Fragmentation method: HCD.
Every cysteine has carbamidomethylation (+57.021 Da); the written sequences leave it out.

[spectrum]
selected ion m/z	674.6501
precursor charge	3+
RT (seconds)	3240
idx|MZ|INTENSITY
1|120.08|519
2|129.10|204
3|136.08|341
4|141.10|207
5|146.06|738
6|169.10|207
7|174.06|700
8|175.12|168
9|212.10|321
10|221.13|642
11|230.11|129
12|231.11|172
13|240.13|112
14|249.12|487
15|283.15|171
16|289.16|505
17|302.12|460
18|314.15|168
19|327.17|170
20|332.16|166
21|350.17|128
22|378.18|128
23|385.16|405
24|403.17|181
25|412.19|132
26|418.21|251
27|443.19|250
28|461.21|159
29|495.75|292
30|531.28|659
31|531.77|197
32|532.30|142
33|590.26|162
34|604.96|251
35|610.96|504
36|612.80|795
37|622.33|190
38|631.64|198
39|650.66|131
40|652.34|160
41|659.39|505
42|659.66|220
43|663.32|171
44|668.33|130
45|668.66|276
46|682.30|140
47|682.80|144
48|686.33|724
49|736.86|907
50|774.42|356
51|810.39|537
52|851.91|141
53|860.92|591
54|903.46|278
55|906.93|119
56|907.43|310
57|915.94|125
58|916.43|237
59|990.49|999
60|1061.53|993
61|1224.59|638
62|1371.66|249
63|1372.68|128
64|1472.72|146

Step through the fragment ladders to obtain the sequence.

Precursor m/z 674.6501, charge 3+, neutral mass 2020.928 Da.

Stepping through the y ions from the C-terminus, beginning from water plus a proton (19.018):
y1 175.12: +156.10 = R
y2 289.16: +114.04 = N
y3 418.21: +129.05 = E
y5 659.39: +241.18 = a gap, perhaps K + L/I
y6 774.42: +115.03 = D
y7 903.46: +129.04 = E
y8 990.49: +87.03 = S
y9 1061.53: +71.04 = A
y10 1224.59: +163.06 = Y
y11 1371.66: +147.07 = F
y12 1472.72: +101.06 = T
From the final y ion to the whole peptide (MH+): 549.22 = a gap (residues unknown)

The b series goes from the N-terminus, and its starting value is a proton (1.007):
b1 174.06: +173.05 = M with the terminal +42.01
b2 302.12: +128.06 = Q
b3 403.17: +101.05 = T

Across the two ladders, b 403.17 to the complement of y 1472.72: 147.05 = F

Reading, N- to C-terminus: (ac)-MQTFTFYASED{241.18}ENR (unresolved stretches are given as masses).

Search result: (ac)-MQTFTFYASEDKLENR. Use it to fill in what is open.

- KL: calculated 241.179, observed 241.18
The whole peptide comes to 2020.920 Da, against 2020.928 measured.

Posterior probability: 99%
Fragment assignments: 120.08 [immonium F]; 136.08 [immonium Y]; 146.06 [a1]; 174.06 [b1]; 175.12 [y1]; 212.10 [int. QT-H2O]; 221.13 [int. TF-CO]; 230.11 [int. QT]; 231.11 [int. TF-H2O]; 249.12 [int. TF]; 289.16 [y2]; 302.12 [b2]; 332.16 [int. TFT-H2O]; 350.17 [int. TFT]; 385.16 [b3-H2O]; 403.17 [b3]; 412.19 [int. TFY]; 418.21 [y3]; 495.75 [y8(2+)]; 612.80 [y10(2+)]; 659.39 [y5]; 686.33 [y11(2+)]; 736.86 [y12(2+)]; 774.42 [y6]; 810.39 [y13(2+)]; 851.91 [y14-H2O(2+)]; 860.92 [y14(2+)]; 903.46 [y7]; 915.94 [y15-H2O(2+)]; 916.43 [y15-NH3(2+)]; 990.49 [y8]; 1061.53 [y9]; 1224.59 [y10]; 1371.66 [y11]; 1472.72 [y12]